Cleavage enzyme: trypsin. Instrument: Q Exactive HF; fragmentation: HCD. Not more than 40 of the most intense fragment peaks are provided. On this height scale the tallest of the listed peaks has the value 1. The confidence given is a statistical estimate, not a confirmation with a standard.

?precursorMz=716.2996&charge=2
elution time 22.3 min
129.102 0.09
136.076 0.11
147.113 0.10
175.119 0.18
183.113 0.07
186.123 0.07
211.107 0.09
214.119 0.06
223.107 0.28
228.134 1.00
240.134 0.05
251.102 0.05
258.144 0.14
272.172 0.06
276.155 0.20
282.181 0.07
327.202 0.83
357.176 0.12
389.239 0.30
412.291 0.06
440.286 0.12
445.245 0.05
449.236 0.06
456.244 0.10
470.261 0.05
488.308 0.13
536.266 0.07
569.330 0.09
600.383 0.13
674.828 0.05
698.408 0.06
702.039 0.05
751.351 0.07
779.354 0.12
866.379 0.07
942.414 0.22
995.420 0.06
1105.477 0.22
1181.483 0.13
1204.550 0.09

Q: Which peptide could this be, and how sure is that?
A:
1. SYGEEDFEYHR [99%]

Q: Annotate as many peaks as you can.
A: Y immonium 136.076, y1 175.119, a2 223.107, b2 251.102, y5 751.351, y6 866.379, y7 995.420, y9 1181.483

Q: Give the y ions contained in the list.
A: y1, y5, y6, y7 and y9.